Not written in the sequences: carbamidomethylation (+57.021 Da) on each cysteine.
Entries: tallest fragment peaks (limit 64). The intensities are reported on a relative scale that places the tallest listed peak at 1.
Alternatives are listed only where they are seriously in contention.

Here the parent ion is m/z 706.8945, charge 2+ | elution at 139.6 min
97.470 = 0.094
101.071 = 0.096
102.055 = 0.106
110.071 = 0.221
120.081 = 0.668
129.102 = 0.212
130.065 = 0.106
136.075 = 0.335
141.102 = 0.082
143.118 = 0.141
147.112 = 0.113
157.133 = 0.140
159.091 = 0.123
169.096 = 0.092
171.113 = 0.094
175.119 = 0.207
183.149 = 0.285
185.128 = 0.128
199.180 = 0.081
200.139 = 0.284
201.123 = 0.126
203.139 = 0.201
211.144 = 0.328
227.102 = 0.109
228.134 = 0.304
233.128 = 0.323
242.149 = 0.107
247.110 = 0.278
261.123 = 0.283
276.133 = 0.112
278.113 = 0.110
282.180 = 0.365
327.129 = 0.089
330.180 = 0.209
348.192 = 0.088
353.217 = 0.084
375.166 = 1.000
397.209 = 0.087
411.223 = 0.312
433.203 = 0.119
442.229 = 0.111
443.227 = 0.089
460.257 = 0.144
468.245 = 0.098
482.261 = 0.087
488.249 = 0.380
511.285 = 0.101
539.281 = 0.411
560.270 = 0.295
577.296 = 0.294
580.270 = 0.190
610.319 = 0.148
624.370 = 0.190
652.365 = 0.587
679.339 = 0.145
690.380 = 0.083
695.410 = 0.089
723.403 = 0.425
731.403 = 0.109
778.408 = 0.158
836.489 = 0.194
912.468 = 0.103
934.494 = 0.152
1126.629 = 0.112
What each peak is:
mz,ion
375.166,internal PYN
652.365,b7+
723.403,b8+
539.281,internal PLAEGA
488.249,internal LPYN
282.180,b3+
136.075,imm Y
411.223,internal PLAE
560.270,y5-NH3+
577.296,y5+
203.139,y2+
836.489,b9+
624.370,a7+
157.133,a2+
185.128,b2+
242.149,internal GAL
102.055,imm E
468.245,internal PLAEG
695.410,a8+
353.217,internal APLA
690.380,y6+
Top candidate: IAPLAEGALPYNLA
Confidence in the match: 80%

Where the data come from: Sample origin: Mus musculus. Conditions of this sample: genotype: wild type. Digestion: trypsin. Setup: Q Exactive Plus, HCD.